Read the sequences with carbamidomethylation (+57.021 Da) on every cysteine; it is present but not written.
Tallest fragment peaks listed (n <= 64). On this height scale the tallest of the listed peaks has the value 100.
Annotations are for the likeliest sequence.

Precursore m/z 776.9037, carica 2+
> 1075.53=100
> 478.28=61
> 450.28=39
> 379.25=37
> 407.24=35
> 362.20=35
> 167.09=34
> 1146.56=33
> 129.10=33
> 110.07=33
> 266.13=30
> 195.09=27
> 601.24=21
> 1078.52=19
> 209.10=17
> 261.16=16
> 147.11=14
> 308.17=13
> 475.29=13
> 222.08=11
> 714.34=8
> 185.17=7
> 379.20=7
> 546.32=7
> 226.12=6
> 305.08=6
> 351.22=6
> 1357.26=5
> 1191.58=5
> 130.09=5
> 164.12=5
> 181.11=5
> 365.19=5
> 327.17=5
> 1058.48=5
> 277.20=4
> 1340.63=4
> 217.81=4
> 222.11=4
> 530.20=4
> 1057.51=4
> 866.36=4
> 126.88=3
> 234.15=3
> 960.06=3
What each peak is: 147.11: y(1) +K | 261.16: y(2) +N | 362.20: y(3) +T | 475.29: y(4) +I | 546.32: y(5) +A | 1075.53: y(10) | 1146.56: y(11) +A | 1340.63: y(13) +GH | 407.24: b(4) | 478.28: b(5) +A | 1078.52: b(11) | 129.10: y(1)-H2O | 130.09: y(1)-NH3 | 1057.51: y(10)-H2O | 185.17: a(2) | 450.28: a(5) | 167.09: internal-GH-CO | 181.11: internal-HA-CO | 195.09: internal-GH | 209.10: internal-HA | 266.13: internal-GHA | 308.17: internal-LGH | 601.24: internal-PSDTEA | 110.07: imm. H
Best hit: VLGHAPSDTEAITNK
How sure: 0.99
Monoisotopic mass: 1551.7893 Da
Mass error: +2.3 ppm
Explained intensity: 81%
Protein: asparagine--tRNA ligase (SMACR_02218, A0A8S8ZUV0)
Location: 233-247
Precursor neutral mass: 1551.793 Da

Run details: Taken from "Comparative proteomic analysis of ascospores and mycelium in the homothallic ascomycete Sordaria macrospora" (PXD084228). Sample organism: Sordaria macrospora. Recorded for this sample: genotype: wild type; medium: SWG medium. Protease used: trypsin. MS instrument: Q Exactive HF | fragmentation: HCD.